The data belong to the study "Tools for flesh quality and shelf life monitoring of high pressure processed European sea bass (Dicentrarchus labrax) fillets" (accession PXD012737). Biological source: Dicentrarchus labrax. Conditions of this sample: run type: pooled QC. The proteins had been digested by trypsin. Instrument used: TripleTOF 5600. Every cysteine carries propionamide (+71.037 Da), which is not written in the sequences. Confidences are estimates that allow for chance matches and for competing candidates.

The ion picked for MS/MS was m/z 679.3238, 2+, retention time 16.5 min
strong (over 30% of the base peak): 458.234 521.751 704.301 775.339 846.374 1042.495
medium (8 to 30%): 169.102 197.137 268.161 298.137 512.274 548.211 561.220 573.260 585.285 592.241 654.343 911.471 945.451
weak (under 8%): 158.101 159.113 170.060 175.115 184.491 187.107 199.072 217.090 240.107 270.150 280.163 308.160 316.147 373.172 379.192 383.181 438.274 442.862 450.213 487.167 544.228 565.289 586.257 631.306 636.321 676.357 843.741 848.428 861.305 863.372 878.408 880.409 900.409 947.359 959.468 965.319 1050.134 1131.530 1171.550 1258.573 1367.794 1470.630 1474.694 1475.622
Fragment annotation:
458.234 → y4
573.260 → y5 +D
704.301 → y6 +M
775.339 → y7 +A
846.374 → y8 +A
945.451 → y9 +V
1042.495 → y10 +P
521.751 → y10^2+
1258.573 → y12 +SE
187.107 → b2 +VS
316.147 → b3 +E
512.274 → b5 +PV
654.343 → b7 +AA
900.409 → b9 +MD
298.137 → b3-H2O
159.113 → a2
What it could be:
* VSEPVAAMDPADR (99%)
Modifications: none; Molecular formula: C56H92N16O21S; Monoisotopic mass: 1356.6344 Da; Intensity explained: 64%; Measured neutral mass: 1356.633 Da; Stretches of unproven order: P10-R13